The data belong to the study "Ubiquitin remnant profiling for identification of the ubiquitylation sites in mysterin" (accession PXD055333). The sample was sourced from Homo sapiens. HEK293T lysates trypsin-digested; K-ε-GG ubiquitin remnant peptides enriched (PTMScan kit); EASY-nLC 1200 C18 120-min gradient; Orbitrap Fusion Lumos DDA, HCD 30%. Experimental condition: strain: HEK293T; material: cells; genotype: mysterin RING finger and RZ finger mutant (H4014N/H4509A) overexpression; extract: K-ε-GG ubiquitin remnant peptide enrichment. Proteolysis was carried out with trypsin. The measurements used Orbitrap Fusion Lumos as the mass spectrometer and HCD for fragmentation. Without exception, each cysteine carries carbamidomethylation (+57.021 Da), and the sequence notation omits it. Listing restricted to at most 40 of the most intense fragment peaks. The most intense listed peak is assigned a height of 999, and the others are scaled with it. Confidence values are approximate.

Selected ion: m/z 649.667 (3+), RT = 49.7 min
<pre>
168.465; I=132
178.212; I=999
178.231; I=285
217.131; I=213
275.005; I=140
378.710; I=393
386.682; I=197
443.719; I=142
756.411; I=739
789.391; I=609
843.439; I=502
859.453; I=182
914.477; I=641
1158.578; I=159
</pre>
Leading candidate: KVEGNFNPFASPQK(gg)NR (90%)
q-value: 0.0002 | Protein: Protein ILRUN (ILRUN, Q9H6K1) | Position in protein: 205-220
Identified fragments:
<pre>
168.465; I=132 n/a
178.212; I=999 n/a
178.231; I=285 n/a
217.131; I=213 n/a
275.005; I=140 n/a
378.710; I=393 y5(2+)
386.682; I=197 b7-NH3(2+)
443.719; I=142 b8(2+)
756.411; I=739 y5
789.391; I=609 b7
843.439; I=502 y6
859.453; I=182 n/a
914.477; I=641 y7
1158.578; I=159 n/a
</pre>